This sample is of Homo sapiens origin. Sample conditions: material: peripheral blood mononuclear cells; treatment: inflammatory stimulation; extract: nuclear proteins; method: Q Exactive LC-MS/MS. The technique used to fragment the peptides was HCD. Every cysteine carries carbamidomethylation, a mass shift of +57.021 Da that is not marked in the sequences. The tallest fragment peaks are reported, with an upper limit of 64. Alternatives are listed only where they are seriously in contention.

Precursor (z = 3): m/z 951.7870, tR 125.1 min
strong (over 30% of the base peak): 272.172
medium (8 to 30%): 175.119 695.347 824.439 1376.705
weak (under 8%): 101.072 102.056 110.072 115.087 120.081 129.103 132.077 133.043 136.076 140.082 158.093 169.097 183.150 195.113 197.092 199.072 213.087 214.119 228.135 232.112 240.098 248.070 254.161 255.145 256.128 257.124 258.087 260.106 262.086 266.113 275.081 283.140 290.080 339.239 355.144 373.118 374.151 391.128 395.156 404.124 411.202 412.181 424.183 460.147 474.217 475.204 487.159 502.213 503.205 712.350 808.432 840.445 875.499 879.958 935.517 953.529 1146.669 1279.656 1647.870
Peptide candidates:
* VNCETSCVQQPPCFPLKIPPNDPR (strong)
Mods: only the fixed ones
Monoisotopic mass: 2852.3408 Da
Precursor mass error: -0.6 ppm
Matched intensity: 78%
Backbone bonds with an ion: 8 of 23
From protein: Myeloperoxidase (MPO, P05164)
Position in protein: 279-302
Organism: Homo sapiens
Neutral mass: 2852.339 Da
Interpreted peaks: 101.072 is imm(Q), 102.056 is imm(E), 120.081 is imm(F), 133.043 is imm(C(cam)), 158.093 is y1-NH3+, 175.119 is y1+, 195.113 is int PP, 197.092 is b2-NH3+, 213.087 is int DP, 214.119 is b2+, 228.135 is int VQ, 232.112 is int CV-CO, 248.070 is int SC, 254.161 is y2-H2O+, 255.145 is y2-NH3+, 257.124 is int QQ, 260.106 is int CV, 262.086 is int CE-CO, 272.172 is y2+, 275.081 is int NC, 290.080 is int CE, 339.239 is int PLK, 355.144 is int PPC, 373.118 is int CET-H2O, 374.151 is b3+, 391.128 is int CET, 404.124 is int NCE, 424.183 is int PPND, 502.213 is int PPCF, 695.347 is y6+, 712.350 is int PPCFPL, 808.432 is y7+, 824.439 is y14++, 879.958 is y15-NH3++, 1146.669 is y10+, 1647.870 is y14+